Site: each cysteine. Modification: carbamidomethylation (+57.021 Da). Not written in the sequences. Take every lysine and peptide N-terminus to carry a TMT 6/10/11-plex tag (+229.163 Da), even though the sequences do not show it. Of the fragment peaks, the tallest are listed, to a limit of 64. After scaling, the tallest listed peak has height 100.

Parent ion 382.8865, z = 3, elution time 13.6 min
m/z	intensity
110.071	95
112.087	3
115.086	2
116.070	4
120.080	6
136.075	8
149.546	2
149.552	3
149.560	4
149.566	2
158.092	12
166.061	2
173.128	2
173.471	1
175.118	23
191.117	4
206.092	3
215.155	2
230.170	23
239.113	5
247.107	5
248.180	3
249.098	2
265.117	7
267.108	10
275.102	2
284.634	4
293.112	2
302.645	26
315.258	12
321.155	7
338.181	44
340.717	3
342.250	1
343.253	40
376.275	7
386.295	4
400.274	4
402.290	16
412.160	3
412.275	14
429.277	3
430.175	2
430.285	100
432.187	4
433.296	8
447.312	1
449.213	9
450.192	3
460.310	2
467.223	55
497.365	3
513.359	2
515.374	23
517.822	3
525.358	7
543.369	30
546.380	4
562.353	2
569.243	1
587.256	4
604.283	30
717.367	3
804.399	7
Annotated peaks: 175.118 y1 +R, 338.181 y2 +Y, 467.223 y3 +E, 604.283 y4 +H, 302.645 y4^2, 717.367 y5 +I, 804.399 y6 +S, 343.253 b1 +L, 430.285 b2 +S, 543.369 b3 +I, 340.717 b4^2 +H, 158.092 y1-NH3, 321.155 y2-NH3, 449.213 y3-H2O, 587.256 y4-NH3, 412.275 b2-H2O, 525.358 b3-H2O, 315.258 a1, 402.290 a2, 515.374 a3, 239.113 internal-HE-CO, 249.098 internal-HE-H2O, 265.117 internal-EY-CO, 267.108 internal-HE, 275.102 internal-EY-H2O, 293.112 internal-EY, 110.071 immonium H, 112.087 immonium R-NH3, 136.075 immonium Y, 230.170 cleaved tag
Call: LSIHEYR
Confidence: almost certain
Mods: only the fixed ones | Monoisotopic mass: 1145.6396 Da | Precursor error: -1.7 ppm | Share of listed intensity explained: 85% | Bond coverage: 6 of 6 | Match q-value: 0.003 | From protein: Succinate--CoA ligase [ADP-forming] subunit beta, mitochondrial (CTHT_0005390, G0RY46) | Residues: 480-486 | Species: Chaetomium thermophilum | Observed mass: 1145.638 Da | Order taken from the database: none

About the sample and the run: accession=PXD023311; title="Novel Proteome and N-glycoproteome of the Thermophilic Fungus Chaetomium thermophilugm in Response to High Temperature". The sample was sourced from Thermochaetoides thermophila. Sample details: strain: CGMCC 3.17990; material: mycelium; medium: CCM medium; time: 3 days growth; temperature: 30, 50 and 55 °C mixed in one TMT set; fraction: 9. Proteolysis was carried out with trypsin. Instrument = Q Exactive Plus; fragmentation = HCD.